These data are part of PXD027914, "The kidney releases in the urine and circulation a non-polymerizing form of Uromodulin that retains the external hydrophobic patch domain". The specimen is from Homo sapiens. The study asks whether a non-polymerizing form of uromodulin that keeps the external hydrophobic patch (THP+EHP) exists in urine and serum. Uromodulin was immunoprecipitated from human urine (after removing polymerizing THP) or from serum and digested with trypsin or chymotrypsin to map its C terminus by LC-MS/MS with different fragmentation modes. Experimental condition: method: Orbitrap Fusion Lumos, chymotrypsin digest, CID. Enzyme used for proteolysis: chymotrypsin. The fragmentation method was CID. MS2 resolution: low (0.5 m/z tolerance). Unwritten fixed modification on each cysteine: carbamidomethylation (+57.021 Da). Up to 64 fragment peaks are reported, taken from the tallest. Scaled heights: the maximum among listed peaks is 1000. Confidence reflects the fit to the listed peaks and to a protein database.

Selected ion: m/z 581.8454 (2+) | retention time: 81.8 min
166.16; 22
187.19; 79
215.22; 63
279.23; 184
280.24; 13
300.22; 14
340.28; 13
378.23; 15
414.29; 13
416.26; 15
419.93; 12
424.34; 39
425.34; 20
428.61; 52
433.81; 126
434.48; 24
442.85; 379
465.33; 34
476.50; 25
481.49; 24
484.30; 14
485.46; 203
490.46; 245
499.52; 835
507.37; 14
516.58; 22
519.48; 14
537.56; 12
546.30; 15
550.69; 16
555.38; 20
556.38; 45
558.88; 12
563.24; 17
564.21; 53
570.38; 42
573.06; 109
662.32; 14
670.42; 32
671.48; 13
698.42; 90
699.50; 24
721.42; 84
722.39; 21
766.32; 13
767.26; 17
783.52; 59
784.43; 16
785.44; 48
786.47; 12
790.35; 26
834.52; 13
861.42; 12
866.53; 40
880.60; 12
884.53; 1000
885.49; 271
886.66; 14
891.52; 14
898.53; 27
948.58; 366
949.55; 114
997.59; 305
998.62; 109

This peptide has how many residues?
Length: 12 residues.

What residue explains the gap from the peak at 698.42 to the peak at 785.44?
The gap amounts to 87.02; the matching residue is serine (S) at residue mass 87.03.

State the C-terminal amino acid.
F (phenylalanine).

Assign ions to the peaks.
884.53: b10, 499.52: b11++, 442.85: b10++, 948.58: y10, 997.59: b11, 885.49: b10 isotope, 490.46: b11-H2O++, 279.23: y2, 433.81: b10-H2O++, 949.55: y10 isotope, 998.62: b11 isotope, 573.06: precursor-H2O++, 698.42: b8, 721.42: y7, 187.19: a2, 215.22: b2, 785.44: b9, 570.38: b6, 866.53: b10-H2O, 424.34: b5-H2O, 465.33: y4, 670.42: a8, 699.50: b8 isotope, 166.16: y1, 722.39: y7 isotope, 786.47: b9 isotope

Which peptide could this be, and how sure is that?
TIGGIKGASVIF
Match confidence: 99%
Close rivals: -

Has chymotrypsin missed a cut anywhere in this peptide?
Zero.

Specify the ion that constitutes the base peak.
At m/z 884.53: b10, corresponding to the first 10 residues (TIGGIKGASV), charge 1+.

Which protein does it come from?
Napsin-A (NAPSA, O96009), residues 156 to 167.